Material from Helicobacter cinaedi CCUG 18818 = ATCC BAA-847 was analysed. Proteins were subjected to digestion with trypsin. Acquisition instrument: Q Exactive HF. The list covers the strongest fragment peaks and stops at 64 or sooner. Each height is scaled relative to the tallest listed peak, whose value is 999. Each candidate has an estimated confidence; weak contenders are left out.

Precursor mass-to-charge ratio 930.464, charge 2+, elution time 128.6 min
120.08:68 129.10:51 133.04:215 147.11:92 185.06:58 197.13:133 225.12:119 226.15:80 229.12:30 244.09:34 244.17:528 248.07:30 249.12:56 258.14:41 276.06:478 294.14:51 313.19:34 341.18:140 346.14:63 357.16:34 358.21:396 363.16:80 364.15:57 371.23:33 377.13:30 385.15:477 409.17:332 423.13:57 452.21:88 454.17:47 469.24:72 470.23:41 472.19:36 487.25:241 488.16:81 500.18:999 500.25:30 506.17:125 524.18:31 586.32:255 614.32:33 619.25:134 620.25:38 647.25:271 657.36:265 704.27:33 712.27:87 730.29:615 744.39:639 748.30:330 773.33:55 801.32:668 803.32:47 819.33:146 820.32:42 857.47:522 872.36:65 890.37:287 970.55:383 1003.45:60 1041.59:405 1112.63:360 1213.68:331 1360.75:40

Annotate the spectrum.
500.18 [b4], 801.32 [b7-H2O], 744.39 [y7], 730.29 [b6-H2O], 244.17 [y2], 857.47 [y8], 276.06 [int C[+57.0215]D], 385.15 [b3], 1041.59 [y10], 358.21 [y3], 970.55 [y9], 1112.63 [y11], 1213.68 [y12], 748.30 [b6], 890.37 [b8], 647.25 [b5], 657.36 [y6], 586.32 [y5], 487.25 [y4], 133.04 [immonium C(cam)], 819.33 [b7], 341.18 [y3-NH3], 619.25 [a5], 197.13 [a2], 225.12 [b2], 147.11 [y1], 226.15 [y2-H2O], 469.24 [y4-H2O], 120.08 [immonium F], 872.36 [b8-H2O], 346.14 [int DFT-H2O], 1003.45 [b9], 364.15 [int DFT], 423.13 [int C[+57.0215]DF], 249.12 [int FT], 129.10 [y1-H2O], 470.23 [y4-NH3], 258.14 [int SAV], 1360.75 [y13], 472.19 [a4], 244.09 [int EN], 357.16 [a3], 371.23 [int LSAV], 524.18 [int C[+57.0215]DFT], 229.12 [int VE], 248.07 [int C[+57.0215]D-CO]

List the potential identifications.
1) [-17.0265]-QIC[+57.0215]DFTAALLSAVENPK (very high)